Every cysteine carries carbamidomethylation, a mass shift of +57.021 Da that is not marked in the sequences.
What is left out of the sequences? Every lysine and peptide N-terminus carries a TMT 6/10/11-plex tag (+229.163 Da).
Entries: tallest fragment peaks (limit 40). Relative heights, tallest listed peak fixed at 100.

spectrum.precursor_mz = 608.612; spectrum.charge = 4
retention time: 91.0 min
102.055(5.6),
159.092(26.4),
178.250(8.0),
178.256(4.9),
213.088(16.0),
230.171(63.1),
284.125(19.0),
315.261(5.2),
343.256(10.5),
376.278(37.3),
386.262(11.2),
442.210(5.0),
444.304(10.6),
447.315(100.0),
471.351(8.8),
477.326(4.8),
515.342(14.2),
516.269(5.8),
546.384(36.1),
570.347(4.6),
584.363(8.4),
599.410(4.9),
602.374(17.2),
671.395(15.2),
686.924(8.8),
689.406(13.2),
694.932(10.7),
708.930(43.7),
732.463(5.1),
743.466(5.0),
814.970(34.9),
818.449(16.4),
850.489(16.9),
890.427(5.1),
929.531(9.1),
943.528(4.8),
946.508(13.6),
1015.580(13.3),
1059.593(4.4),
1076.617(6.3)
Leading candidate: ITASSEQLKPDAWVAK [99%]
Modified residues: only the fixed ones; Molecular formula: C102[13C]12H186N23[15N]3O31; Calculated monoisotopic mass: 2430.4091 Da; Backbone bonds with an ion: 14 of 15; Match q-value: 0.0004; Neutral mass: 2430.419 Da; Order not fixed by the main ion series: P10-D11
Interpreted peaks: 102.055 immonium E; 159.092 immonium W; 213.088 PD internal; 230.171 whole tag; 284.125 PDA internal; 315.261 a1; 343.256 b1; 376.278 y1; 444.304 b2; 447.315 y2; 471.351 LK internal; 515.342 b3; 546.384 y3; 570.347 KPD internal; 584.363 b4-H2O; 599.410 QLK internal; 602.374 b4; 671.395 b5-H2O; 686.924 y8++; 689.406 b5; 708.930 b9++; 732.463 y4; 743.466 y9++; 814.970 b11++; 818.449 b6; 850.489 b12++; 943.528 b13++; 946.508 b7; 1015.580 y7; 1059.593 b8

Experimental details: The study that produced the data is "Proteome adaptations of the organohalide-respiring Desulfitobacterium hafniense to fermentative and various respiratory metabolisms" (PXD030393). The sample is from Desulfitobacterium hafniense DCB-2. Recorded for this sample: strain: DCB-2; material: cells; extract: OFF-Gel peptide fraction; fraction: 04. Proteins were subjected to digestion with trypsin. Acquisition details: instrument Orbitrap Fusion Lumos, fragmentation HCD.